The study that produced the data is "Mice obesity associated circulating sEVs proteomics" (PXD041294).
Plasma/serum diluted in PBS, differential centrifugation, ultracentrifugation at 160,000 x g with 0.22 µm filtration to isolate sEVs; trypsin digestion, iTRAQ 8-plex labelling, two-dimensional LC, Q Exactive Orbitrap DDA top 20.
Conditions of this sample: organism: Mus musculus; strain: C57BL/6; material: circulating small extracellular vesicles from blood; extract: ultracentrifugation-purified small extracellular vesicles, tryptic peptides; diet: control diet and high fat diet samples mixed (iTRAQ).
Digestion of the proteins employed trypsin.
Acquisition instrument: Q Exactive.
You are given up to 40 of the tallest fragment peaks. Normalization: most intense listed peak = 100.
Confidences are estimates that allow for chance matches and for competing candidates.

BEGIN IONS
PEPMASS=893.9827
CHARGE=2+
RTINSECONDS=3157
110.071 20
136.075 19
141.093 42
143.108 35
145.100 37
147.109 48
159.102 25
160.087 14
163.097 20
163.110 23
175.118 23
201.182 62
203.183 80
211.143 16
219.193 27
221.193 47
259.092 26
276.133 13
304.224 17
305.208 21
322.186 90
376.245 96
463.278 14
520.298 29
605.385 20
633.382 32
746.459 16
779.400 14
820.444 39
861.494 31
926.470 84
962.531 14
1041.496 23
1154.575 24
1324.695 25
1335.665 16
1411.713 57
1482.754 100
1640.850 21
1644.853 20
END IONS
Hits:
#1 (itraq8)-ASGIIDTLFQDRF (confident)
Chemical formula: C74[13C]7H127N20[15N]O24
Monoisotopic mass: 1785.9568 Da
Mass error: -3.3 ppm
Intensity explained: 42%
Bond coverage: 8 of 12
Neutral mass: 1785.951 Da
Cleavage: one end was not made by the enzyme
Stretches of unproven order: L8-D11, R12-F13
Peaks accounted for: {"322.186": "y2", "926.470": "y7", "1041.496": "y8", "1154.575": "y9", "1324.695": "y11", "1411.713": "y12", "376.245": "b1", "463.278": "b2", "520.298": "b3", "633.382": "b4", "746.459": "b5", "861.494": "b6", "962.531": "b7", "605.385": "a4", "305.208": "tag ion"}